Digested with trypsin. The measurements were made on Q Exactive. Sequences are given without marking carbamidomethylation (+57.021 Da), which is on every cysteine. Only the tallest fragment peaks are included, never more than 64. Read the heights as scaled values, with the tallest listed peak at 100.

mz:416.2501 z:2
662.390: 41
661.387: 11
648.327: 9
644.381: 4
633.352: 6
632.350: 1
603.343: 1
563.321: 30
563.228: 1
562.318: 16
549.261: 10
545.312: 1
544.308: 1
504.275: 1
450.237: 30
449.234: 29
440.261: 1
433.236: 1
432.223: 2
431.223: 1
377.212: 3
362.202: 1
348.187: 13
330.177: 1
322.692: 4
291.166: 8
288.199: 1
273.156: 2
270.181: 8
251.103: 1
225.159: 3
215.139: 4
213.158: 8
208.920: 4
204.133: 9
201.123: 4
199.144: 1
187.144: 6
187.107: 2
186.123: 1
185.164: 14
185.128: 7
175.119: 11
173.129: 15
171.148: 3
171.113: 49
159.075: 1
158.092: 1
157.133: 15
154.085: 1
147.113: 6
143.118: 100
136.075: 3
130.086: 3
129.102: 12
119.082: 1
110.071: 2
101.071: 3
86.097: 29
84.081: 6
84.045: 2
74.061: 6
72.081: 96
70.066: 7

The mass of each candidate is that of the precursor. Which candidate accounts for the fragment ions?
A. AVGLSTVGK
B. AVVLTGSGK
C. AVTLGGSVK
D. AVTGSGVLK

B
How many b and y ions match? 4 for A, 9 for B, 3 for C and 3 for D.

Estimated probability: 0.99
Assignments:
147.113 y1
204.133 y2
291.166 y3
348.187 y4
449.234 y5
562.318 y6
661.387 y7
171.113 b2
270.181 b3
129.102 y1-H2O
130.086 y1-NH3
186.123 y2-H2O
187.107 y2-NH3
273.156 y3-H2O
330.177 y4-H2O
431.223 y5-H2O
544.308 y6-H2O
143.118 a2
159.075 TG internal
171.148 VV-CO internal
185.164 VL-CO internal
187.144 LT-CO internal
199.144 VV internal
213.158 VL internal
215.139 LT internal
72.081 imm(V)
74.061 imm(T)
84.081 imm(K-NH3)
86.097 imm(L/I)